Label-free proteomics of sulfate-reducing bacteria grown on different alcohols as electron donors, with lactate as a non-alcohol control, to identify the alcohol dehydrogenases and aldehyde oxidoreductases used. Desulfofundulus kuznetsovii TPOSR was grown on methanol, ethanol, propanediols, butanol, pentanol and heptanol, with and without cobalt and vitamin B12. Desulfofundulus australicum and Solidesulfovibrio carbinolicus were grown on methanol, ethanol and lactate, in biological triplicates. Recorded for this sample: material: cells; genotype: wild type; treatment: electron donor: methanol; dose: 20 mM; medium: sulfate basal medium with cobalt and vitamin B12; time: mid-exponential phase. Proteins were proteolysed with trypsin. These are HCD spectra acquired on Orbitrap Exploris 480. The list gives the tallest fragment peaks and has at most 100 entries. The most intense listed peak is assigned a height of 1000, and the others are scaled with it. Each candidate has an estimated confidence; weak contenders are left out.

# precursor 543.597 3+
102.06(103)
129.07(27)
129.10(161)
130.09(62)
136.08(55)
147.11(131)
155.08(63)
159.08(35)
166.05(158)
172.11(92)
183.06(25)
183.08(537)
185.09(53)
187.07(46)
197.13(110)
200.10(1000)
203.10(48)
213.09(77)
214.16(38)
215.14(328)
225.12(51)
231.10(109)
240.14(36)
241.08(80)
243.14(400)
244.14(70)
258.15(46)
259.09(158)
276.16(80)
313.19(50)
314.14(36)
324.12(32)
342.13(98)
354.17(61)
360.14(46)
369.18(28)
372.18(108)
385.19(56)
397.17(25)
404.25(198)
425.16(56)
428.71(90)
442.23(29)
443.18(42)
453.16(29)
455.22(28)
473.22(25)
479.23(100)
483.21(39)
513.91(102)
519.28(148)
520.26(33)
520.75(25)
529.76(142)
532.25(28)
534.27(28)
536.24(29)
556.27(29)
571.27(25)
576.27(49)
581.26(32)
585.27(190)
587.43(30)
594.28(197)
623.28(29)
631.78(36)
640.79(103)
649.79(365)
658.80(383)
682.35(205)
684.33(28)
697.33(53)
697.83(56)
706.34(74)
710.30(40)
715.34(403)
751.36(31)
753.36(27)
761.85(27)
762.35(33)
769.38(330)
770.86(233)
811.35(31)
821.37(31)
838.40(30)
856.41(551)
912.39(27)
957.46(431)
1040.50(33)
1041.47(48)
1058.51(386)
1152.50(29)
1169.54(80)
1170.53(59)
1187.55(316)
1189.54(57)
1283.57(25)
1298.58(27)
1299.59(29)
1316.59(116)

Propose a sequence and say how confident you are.
AQIEETTSSYDKEK, 0.99

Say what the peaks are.
* 147.11 = y(1)
* 276.16 = y(2)
* 404.25 = y(3)
* 519.28 = y(4)
* 682.35 = y(5)
* 769.38 = y(6)
* 385.19 = y(6)^2+
* 856.41 = y(7)
* 428.71 = y(7)^2+
* 957.46 = y(8)
* 479.23 = y(8)^2+
* 1058.51 = y(9)
* 529.76 = y(9)^2+
* 1187.55 = y(10)
* 594.28 = y(10)^2+
* 1316.59 = y(11)
* 658.80 = y(11)^2+
* 715.34 = y(12)^2+
* 200.10 = b(2)
* 313.19 = b(3)
* 442.23 = b(4)
* 571.27 = b(5)
* 129.10 = y(1)-18
* 130.09 = y(1)-17
* 258.15 = y(2)-18
* 751.36 = y(6)-18
* 838.40 = y(7)-18
* 1040.50 = y(9)-18
* 520.75 = y(9)-18^2+
* 1169.54 = y(10)-18
* 1170.53 = y(10)-17
* 585.27 = y(10)-18^2+
* 1298.58 = y(11)-18
* 649.79 = y(11)-18^2+
* 706.34 = y(12)-18^2+
* 770.86 = y(13)-17^2+
* 183.08 = b(2)-17
* 172.11 = a(2)
* 185.09 = internal TT-18
* 203.10 = internal TT
* 213.09 = internal ET-18
* 215.14 = internal IE-28
* 225.12 = internal IE-18
* 231.10 = internal ET
* 241.08 = internal EE-18
* 243.14 = internal IE
* 259.09 = internal EE
* 342.13 = internal EET-18
* 354.17 = internal IEE-18
* 360.14 = internal EET
* 372.18 = internal IEE
* 453.16 = internal SSYD
* 536.24 = internal YDKE
* 102.06 = imm E
* 136.08 = imm Y
* 1299.59 = y(11)-18 isotope

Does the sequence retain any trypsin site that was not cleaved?
missed=1; after K12.